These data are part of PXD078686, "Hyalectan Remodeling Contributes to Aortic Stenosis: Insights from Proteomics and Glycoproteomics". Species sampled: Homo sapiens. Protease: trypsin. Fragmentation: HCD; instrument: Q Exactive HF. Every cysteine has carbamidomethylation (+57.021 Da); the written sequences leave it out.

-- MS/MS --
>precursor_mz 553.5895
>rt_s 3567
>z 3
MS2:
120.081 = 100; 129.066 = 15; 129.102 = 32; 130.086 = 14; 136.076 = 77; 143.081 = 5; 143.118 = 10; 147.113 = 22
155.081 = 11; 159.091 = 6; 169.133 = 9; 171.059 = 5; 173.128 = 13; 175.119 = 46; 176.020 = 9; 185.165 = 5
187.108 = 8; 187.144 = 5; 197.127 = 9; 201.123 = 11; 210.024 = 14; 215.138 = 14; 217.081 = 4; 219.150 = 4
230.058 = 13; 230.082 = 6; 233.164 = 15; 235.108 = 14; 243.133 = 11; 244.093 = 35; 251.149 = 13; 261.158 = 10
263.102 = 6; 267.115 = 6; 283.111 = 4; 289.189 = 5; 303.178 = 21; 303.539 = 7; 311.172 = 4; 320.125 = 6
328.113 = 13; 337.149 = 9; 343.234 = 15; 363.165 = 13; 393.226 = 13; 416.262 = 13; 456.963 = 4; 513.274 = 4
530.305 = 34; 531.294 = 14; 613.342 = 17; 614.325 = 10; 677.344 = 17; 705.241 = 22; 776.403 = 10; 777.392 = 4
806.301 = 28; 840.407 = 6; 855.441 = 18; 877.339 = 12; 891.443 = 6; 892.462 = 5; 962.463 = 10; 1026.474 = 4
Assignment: AGDFLEAN[Deamidated]YM[Oxidation]NLQR, good, 90%
Formula: C71H107N19O25S | Calculated mass: 1657.7406 Da | Intensity explained: 51% | Bond coverage: 9 of 13 | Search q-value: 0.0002 | Protein: Complement C3 (C3, P01024) | Species: Homo sapiens
Interpreted peaks: immonium F at 120.081, b2+ at 129.066, immonium Y at 136.076, y1+ at 175.119, internal LE-CO at 215.138, internal FL-CO at 233.164, internal DF-CO at 235.108, internal LE at 243.133, b3+ at 244.093, internal FL at 261.158, internal DF at 263.102, y2+ at 303.178, internal GDF at 320.125, y3+ at 416.262, y4-NH3+ at 513.274, y4+ at 530.305, y5-CH4SO+ at 613.342, y5+ at 677.344, y6-CH4SO+ at 776.403, y6+ at 840.407, y8+ at 1026.474